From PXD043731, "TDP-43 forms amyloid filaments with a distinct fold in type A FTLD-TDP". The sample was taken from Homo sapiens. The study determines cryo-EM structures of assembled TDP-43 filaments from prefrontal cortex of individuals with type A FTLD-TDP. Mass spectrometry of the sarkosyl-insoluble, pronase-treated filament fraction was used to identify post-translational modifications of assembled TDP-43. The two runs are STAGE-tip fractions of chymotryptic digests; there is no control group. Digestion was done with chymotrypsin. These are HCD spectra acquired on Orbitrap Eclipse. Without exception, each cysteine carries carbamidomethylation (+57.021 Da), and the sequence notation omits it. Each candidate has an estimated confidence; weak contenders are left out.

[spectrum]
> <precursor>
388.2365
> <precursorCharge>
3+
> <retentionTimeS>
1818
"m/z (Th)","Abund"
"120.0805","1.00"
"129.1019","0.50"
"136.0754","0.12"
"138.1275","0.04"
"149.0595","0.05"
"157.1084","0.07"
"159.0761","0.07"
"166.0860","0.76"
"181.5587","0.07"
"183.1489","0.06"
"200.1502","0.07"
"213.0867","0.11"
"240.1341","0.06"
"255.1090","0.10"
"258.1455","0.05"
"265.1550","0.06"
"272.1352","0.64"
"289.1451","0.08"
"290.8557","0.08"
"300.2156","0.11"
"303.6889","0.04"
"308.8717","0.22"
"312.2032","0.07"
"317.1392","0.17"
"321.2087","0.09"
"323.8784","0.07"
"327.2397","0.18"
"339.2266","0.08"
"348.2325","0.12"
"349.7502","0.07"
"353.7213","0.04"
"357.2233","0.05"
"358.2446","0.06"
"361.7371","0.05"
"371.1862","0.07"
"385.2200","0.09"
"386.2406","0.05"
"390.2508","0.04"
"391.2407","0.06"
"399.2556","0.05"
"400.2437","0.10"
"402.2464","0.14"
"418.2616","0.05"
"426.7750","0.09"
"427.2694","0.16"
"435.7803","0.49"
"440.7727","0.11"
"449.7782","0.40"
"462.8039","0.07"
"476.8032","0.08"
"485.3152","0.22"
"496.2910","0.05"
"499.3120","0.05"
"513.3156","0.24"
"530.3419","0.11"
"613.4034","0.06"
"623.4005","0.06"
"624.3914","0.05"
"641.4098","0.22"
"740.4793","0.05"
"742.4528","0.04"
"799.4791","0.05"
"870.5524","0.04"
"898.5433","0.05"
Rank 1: RDIKKTGVVF - high
Mods: none | Theoretical neutral mass: 1161.6870 Da | Precursor error: +0.6 ppm | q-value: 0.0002 | Neutral mass: 1161.688 Da | Order not fixed by the main ion series: R1-D2
Marked peaks: imm. F (120.0805); internal-TG (159.0761); y1 (166.0860); internal-TGV-H2O (240.1341); b2-NH3 (255.1090); internal-TGV (258.1455); y2 (265.1550); b2 (272.1352); b5-H2O++ (312.2032); b5++ (321.2087); a3 (357.2233); internal-KKT (358.2446); b3 (385.2200); internal-KTGV (386.2406); b7-H2O++ (391.2407); b7++ (400.2437); b8-H2O++ (440.7727); b8++ (449.7782); b4-NH3 (496.2910); b9++ (499.3120); b4 (513.3156); b5-H2O (623.4005); b5 (641.4098); b6 (742.4528); b7 (799.4791); a8 (870.5524); b8 (898.5433)